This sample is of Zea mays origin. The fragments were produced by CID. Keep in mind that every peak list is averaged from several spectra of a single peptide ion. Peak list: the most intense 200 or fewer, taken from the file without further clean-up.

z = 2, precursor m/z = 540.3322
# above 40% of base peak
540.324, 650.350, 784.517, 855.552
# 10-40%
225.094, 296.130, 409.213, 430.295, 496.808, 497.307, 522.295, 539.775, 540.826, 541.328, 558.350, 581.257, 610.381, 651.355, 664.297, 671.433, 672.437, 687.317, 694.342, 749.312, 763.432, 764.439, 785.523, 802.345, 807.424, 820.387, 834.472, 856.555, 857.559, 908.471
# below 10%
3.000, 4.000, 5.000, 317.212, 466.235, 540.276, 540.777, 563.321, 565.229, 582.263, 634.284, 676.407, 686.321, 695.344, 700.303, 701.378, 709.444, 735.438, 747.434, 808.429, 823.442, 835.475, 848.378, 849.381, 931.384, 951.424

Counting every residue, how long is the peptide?
10 residues in total.

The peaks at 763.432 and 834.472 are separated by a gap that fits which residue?
A difference of 71.040 is observed; it matches alanine (A), residue mass 71.037.

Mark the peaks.
y3 +AVK = 317.212, y4 +L = 430.295, y5 +Q = 558.350, y6 +L = 671.433, y7 +I = 784.517, y8 +A = 855.552, y9²⁺ +H = 496.808, b2 +SH = 225.094, b3 +A = 296.130, b4 +I = 409.213, b5 +L = 522.295, b6 +Q = 650.350, b7 +L = 763.432, b8 +A = 834.472, a7 = 735.438, precursor²⁺ = 540.324, y9²⁺ 13C = 497.307, precursor²⁺ 13C = 540.826, precursor²⁺ 13C2 = 541.328, b6 13C = 651.355, y6 13C = 672.437, b7 13C = 764.439, y7 13C = 785.523, b8 13C = 835.475, y8 13C = 856.555, y8 13C2 = 857.559

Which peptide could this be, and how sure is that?
SHAILQLAVK
Certainty: confident, 99%

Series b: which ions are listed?
b2, b3, b4, b5, b6, b7 and b8.

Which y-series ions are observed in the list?
y3, y4, y5, y6, y7, y8 and y9.

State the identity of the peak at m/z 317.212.
Identity of m/z 317.212: y3 - the last 3 residues (AVK), charge 1+.